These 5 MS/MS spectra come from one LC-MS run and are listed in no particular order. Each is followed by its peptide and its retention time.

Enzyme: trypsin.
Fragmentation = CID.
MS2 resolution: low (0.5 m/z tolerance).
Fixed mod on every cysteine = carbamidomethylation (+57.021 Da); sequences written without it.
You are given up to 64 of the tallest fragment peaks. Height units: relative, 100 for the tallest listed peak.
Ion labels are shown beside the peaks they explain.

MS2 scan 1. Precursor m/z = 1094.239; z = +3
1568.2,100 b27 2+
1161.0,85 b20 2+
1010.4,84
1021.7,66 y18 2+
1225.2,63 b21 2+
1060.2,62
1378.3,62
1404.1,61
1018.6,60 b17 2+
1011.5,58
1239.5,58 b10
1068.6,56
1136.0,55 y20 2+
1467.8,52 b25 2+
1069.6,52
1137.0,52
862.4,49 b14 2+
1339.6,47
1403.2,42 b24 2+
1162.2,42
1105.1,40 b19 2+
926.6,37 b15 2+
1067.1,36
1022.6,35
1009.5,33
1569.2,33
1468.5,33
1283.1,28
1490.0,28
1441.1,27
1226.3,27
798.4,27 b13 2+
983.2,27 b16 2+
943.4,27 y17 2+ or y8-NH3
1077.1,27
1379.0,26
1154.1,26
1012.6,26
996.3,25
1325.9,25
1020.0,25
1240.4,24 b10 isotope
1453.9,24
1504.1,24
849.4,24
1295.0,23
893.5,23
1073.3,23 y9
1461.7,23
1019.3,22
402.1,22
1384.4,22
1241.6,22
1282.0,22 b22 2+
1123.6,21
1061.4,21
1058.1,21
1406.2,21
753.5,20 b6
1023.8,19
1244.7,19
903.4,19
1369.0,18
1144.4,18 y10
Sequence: RIQLLEEELDRAQEQLATALQNLEEAEK
Match confidence: 99%
RT: 96.1 min

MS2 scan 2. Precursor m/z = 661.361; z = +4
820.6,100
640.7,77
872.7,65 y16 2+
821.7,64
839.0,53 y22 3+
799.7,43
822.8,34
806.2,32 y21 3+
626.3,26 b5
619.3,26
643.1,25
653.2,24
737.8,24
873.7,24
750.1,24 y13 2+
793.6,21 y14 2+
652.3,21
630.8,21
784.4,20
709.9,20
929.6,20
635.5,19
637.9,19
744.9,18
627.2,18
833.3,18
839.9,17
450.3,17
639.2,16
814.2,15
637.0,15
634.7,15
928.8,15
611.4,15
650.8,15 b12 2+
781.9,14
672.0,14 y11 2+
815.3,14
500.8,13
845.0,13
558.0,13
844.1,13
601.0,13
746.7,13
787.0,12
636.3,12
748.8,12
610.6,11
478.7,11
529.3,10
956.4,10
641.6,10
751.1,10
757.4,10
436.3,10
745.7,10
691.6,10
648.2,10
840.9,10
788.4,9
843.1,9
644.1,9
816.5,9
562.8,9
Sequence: KVFNHCLTGSGVIDWLVSNKLVR
Match confidence: 99%
RT: 71.4 min

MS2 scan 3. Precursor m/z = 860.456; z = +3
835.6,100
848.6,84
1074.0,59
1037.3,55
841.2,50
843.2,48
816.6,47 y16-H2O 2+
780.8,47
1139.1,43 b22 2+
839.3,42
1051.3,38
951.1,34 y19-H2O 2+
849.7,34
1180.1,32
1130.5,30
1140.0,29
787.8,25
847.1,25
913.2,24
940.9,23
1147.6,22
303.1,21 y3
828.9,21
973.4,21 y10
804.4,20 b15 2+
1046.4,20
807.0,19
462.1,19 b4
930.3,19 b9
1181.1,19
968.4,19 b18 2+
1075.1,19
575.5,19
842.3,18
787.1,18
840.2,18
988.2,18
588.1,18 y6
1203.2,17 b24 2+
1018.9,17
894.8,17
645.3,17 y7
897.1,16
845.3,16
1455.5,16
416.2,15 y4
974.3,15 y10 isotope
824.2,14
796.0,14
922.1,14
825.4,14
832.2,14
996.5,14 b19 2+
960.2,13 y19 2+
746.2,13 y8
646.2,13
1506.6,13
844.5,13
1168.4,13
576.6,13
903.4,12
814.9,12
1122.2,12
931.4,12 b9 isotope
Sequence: TTCVQAGLVGYLLETLNTGTALGAR
Match confidence: 99%
RT: 98.8 min

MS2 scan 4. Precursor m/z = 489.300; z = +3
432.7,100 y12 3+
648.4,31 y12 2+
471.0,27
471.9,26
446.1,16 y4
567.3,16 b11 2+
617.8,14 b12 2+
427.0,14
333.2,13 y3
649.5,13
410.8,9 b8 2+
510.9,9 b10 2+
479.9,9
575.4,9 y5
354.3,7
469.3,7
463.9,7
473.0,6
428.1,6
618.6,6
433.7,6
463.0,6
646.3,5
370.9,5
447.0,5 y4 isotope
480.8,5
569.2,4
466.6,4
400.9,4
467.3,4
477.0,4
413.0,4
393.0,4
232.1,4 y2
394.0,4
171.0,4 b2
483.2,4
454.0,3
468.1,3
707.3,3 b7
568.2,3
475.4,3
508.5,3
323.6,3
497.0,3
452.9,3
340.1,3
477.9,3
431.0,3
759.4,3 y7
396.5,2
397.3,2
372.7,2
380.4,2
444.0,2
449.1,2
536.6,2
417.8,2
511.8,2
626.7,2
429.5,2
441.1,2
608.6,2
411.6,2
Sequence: GLPVRAILAELTGR
Match confidence: 99%
RT: 78.7 min

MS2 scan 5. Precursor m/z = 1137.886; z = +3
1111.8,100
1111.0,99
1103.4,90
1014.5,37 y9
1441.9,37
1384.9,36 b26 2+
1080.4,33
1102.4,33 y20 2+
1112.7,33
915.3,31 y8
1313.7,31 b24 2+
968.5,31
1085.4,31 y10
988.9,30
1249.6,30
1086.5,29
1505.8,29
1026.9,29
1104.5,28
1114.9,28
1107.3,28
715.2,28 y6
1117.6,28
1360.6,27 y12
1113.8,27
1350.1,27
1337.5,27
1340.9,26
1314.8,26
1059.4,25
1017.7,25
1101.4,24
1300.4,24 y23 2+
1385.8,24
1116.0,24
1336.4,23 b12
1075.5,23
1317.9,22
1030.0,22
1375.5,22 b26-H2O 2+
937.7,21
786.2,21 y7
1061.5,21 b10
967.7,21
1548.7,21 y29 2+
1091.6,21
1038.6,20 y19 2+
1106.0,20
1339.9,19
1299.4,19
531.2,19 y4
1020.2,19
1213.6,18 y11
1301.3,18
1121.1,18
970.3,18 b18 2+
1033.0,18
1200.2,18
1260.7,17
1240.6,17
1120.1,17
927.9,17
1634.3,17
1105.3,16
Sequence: RCPSGPGTFTFQTSQGNDIFQAVEAAIQQQK
Match confidence: 99%
RT: 85.5 min